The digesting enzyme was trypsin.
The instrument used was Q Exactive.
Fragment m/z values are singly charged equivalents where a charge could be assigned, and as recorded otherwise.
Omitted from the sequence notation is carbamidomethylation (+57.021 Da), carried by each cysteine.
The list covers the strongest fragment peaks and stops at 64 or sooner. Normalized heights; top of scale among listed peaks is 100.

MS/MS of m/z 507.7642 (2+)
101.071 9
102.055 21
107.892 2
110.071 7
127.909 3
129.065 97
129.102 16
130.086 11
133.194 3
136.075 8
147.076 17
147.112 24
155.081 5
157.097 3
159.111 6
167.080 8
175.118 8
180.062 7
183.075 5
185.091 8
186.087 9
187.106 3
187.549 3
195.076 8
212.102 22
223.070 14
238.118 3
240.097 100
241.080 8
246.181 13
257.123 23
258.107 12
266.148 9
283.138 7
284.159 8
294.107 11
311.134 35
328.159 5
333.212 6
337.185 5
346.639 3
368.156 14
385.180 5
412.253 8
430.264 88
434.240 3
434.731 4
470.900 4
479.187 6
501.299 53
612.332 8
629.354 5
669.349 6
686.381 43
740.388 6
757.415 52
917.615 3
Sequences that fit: {"EQAGQAPSVK": "99%"}
Elemental formula: C42H71N13O16 | Calculated monoisotopic mass: 1013.5142 Da | Error: -0.3 ppm | Matched intensity: 83% | Backbone bonds with an ion: 8 of 9 | Measured neutral mass: 1013.514 Da
Fragment matches: 240.097 is b2-H2O | 129.065 is int. AG | 430.264 is y4 | 501.299 is y5 | 757.415 is y8 | 686.381 is y7 | 311.134 is b3-H2O | 147.112 is y1 | 257.123 is int. QAG | 102.055 is a1 | 129.102 is y1-H2O | 368.156 is b4-H2O | 246.181 is y2 | 258.107 is b2 | 130.086 is y1-NH3 | 266.148 is int. PSV-H2O | 186.087 is int. GQ | 101.071 is imm Q | 284.159 is int. PSV | 241.080 is b2-NH3 | 167.080 is int. PS-H2O | 612.332 is y6-NH3 | 185.091 is int. PS | 412.253 is y4-H2O | 333.212 is y3 | 740.388 is y8-NH3 | 159.111 is int. SV-CO | 669.349 is y7-NH3 | 328.159 is int. AGQA | 385.180 is int. QAGQ | 629.354 is y6 | 434.731 is y9-NH3²⁺ | 157.097 is int. PS-CO | 187.106 is int. SV | 434.240 is y9-H2O²⁺